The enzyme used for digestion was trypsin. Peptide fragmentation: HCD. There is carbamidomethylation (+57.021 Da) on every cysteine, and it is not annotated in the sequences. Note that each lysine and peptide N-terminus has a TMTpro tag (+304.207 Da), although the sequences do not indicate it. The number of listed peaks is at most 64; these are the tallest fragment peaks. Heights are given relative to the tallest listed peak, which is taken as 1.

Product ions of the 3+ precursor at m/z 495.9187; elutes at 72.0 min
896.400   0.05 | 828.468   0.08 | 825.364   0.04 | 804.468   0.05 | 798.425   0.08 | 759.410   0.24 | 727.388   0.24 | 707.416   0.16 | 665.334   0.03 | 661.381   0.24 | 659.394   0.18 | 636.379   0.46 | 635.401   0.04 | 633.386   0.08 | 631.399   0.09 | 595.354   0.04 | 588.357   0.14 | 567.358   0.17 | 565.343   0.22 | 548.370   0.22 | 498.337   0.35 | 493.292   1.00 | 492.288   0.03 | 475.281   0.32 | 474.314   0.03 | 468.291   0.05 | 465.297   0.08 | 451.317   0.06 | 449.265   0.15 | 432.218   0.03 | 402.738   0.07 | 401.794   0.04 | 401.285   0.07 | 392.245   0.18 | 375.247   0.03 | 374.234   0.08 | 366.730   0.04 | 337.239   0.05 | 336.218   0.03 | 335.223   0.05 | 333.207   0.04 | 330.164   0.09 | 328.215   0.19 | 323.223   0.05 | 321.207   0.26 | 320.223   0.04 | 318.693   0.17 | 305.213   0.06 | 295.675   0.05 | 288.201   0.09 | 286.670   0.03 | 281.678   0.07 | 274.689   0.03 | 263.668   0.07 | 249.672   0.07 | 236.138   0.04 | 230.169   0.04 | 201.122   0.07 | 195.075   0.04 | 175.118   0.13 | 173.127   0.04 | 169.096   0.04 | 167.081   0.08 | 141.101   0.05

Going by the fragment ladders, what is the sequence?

The neutral mass calculated from the precursor m/z 495.9187 and charge 3+ is 1484.734 Da.

The y series goes from the C-terminus, and its starting value is water plus a proton (19.018):
y1 175.118: +156.100 = R
y2 288.201: +113.083 = L/I
y3 401.285: +113.084 = L/I
y4 498.337: +97.052 = P
y5 665.334: +166.997 = S(+79.97)
y6 825.364: +160.030 = C(+57.02)
y7 896.400: +71.036 = A
From the final y ion to the full peptide (MH+): 589.34 = a gap, perhaps E + R, or V + W, after taking off the terminal +304.21

b ions: N-terminus first, starting mass one proton (1.007):
b1 392.245: +391.238 = S with the terminal +304.21
b2 493.292: +101.047 = T
b4 661.381: +168.089 = a gap, perhaps A + P

b 493.292 plus y 896.400 differs from the neutral mass plus two protons by 97.06 = P

This spectrum was matched to STPACS(ph)PILR, which has a computed mass of 1484.738 Da. Note that the steps do not separate L from I.

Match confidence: very strong
Ion assignments:
| m/z | ion |
|---|---|
| 141.10 | internal-PA-28 |
| 169.10 | internal-PA |
| 175.12 | y1 |
| 249.67 | y4^2 |
| 288.20 | y2 |
| 305.21 | whole tag |
| 392.25 | b1 |
| 401.29 | y3 |
| 465.30 | a2 |
| 475.28 | b2-18 |
| 493.29 | b2 |
| 498.34 | y4 |
| 567.36 | y5-98 |
| 633.39 | a4 |
| 661.38 | b4 |
| 665.33 | y5 |
| 727.39 | y6-98 |
| 798.43 | y7-98 |
| 825.36 | y6 |
| 896.40 | y7 |